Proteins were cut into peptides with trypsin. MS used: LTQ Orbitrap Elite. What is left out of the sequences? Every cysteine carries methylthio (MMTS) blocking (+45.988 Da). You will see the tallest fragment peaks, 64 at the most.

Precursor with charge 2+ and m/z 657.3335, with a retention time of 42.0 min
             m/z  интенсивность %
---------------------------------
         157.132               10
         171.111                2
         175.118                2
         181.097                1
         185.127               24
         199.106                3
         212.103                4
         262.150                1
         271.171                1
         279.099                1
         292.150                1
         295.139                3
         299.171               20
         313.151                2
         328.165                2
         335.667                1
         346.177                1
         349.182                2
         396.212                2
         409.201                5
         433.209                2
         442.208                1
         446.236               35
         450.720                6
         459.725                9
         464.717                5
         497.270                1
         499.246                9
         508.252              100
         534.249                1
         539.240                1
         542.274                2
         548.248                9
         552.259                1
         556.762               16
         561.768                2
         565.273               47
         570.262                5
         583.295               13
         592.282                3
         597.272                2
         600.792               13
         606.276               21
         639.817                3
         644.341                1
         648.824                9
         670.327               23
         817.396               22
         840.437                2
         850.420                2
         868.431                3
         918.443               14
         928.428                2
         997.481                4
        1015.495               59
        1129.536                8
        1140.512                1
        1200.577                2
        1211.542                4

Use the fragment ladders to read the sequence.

Neutral precursor mass: 1312.652 Da, from m/z 657.3335 at charge 2+.

y series (read from the C-terminus; start 19.018, water plus a proton):
y1 175.118: +156.100 = R
y2 262.150: +87.032 = S
y3 349.182: +87.032 = S
y4 446.236: +97.054 = P
y5 583.295: +137.059 = H
y6 670.327: +87.032 = S
y7 817.396: +147.069 = F
y8 918.443: +101.047 = T
y9 1015.495: +97.052 = P
y10 1129.536: +114.041 = N
y11 1200.577: +71.041 = A
Mass difference, last y ion to MH+: 113.08 = L/I

Here is the b series, read from the N-terminus and starting from a proton (1.007):
b2 185.127: +184.120 = a gap that fits A + L/I (order open)
b3 299.171: +114.044 = N
b5 497.270: +198.099 = a gap that fits P + T (order open)
b6 644.341: +147.071 = F
b8 868.431: +224.090 = a gap that fits H + S (order open)

Record: peptide LANPTFSHPSSR, matched; mass 1312.652 Da, calculated. These steps cannot tell L from I.

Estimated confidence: 0.99
Peak labels: {"y9++": 508.252, "y9+": 1015.495, "y10++": 565.273, "y4+": 446.236, "b2+": 185.127, "y6+": 670.327, "y7+": 817.396, "b3+": 299.171, "y10-NH3++": 556.762, "y8+": 918.443, "y5+": 583.295, "y11++": 600.792, "a2+": 157.132, "parent-NH3++": 648.824, "y9-H2O++": 499.246, "y8++": 459.725, "y10+": 1129.536, "y8-H2O++": 450.720, "y7++": 409.201, "int NP": 212.103, "y9-H2O+": 997.481, "b8+": 868.431, "int PT": 199.106, "y11-NH3++": 592.282, "int NPT-H2O": 295.139, "y3+": 349.182, "b11-NH3++": 561.768, "y1+": 175.118, "y11+": 1200.577, "b8-H2O+": 850.420, "a8+": 840.437, "int NPT": 313.151, "int PT-CO": 171.111, "int PTF-H2O": 328.165, "int PTFS": 433.209, "b5+": 497.270, "b6+": 644.341, "int PTF": 346.177, "y6++": 335.667, "int PT-H2O": 181.097, "y2+": 262.150}